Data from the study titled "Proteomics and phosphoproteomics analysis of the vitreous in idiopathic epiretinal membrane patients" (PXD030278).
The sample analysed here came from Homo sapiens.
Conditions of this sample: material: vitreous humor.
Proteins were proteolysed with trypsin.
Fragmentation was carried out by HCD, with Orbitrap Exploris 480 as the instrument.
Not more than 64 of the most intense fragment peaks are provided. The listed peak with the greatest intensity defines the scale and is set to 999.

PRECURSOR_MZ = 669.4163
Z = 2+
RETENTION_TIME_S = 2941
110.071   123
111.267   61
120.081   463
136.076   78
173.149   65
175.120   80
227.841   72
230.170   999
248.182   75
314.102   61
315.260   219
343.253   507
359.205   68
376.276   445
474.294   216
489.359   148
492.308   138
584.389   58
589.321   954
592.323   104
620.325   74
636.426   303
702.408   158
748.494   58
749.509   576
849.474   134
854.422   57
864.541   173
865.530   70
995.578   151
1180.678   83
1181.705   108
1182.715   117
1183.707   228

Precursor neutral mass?
Computed: 1336.818 Da. Method: (m/z − 1.00728) × 2.

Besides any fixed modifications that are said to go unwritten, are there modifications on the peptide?
Yes, the following: a TMT 6/10/11-plex tag on the N-terminus, deamidation on N3 and a TMT 6/10/11-plex tag on K7.

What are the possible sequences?
(+229.16)-LMN(+0.98)IFLK(+229.16)
Estimated confidence: 99%

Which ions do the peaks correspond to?
  230.170 whole tag
  589.321 b3
  749.509 y4
  343.253 b1
  120.081 imm. F
  376.276 y1
  636.426 y3
  315.260 a1
  474.294 b2
  864.541 y5
  702.408 b4
  995.578 y6
  489.359 y2
  849.474 b5

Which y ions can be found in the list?
y1, y2, y3, y4, y5 and y6.